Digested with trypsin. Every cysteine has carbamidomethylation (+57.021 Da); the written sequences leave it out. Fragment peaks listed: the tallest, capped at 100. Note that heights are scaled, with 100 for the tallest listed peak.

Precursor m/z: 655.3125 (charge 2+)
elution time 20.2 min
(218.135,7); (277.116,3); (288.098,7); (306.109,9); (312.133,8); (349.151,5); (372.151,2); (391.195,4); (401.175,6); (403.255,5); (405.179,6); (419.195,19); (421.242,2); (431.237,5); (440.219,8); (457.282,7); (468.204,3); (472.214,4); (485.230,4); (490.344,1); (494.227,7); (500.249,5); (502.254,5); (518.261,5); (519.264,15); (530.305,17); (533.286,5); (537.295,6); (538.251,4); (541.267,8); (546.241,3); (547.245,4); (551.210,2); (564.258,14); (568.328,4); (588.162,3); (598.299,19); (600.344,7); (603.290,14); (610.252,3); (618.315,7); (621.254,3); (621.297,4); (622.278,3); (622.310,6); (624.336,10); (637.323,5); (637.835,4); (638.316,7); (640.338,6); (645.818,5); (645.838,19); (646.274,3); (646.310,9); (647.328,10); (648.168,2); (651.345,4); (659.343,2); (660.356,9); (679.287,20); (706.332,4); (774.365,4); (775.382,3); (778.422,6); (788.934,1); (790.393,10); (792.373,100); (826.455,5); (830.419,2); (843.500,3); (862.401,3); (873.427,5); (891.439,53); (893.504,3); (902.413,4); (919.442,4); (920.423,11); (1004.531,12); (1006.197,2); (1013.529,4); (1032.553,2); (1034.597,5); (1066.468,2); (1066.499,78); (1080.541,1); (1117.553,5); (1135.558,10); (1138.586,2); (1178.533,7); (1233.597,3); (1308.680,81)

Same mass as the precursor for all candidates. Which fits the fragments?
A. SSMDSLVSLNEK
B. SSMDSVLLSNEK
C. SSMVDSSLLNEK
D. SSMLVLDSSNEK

It is D, SSMLVLDSSNEK.

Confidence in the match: very strong, 99%
Assigned peaks:
792.373: y7
891.439: y8
679.287: y6
419.195: b4
564.258: y5
603.290: y11-NH3++
1004.531: y9
920.423: b9
1135.558: y10
646.310: parent-H2O++
306.109: b3
457.282: int MLVL
288.098: b3-H2O
518.261: b5
873.427: y8-H2O
1117.553: y10-H2O
500.249: b5-H2O
902.413: b9-H2O
774.365: y7-H2O
546.241: y5-H2O